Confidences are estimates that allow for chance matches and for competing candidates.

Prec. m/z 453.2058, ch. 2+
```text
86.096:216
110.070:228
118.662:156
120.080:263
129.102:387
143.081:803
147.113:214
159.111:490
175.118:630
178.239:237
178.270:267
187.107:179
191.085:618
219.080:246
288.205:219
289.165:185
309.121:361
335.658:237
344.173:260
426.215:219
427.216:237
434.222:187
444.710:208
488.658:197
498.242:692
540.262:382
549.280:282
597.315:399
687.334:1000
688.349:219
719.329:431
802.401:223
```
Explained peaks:
- y1 +R, 175.118
- y2 +N, 289.165
- y3 +H, 426.215
- y4 +N, 540.262
- y5 +F, 687.334
- y5^2, 344.173
- b2 +SM, 219.080
- y5-17^2, 335.658
- a2, 191.085
- imm H, 110.070
- imm F, 120.080
Peptide call: SMFNHNR
Chance of being right: 98%
Elemental formula: C37H56N14O11S; Monoisotopic mass: 904.3974 Da; Share of listed intensity explained: 39%; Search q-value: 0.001; Precursor neutral mass: 904.397 Da; Order not shown by the fragments: S1-M2

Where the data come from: Recorded for this sample: organism: Saccharomyces cerevisiae. Digestion: trypsin. Tandem mass spectra were obtained by HCD.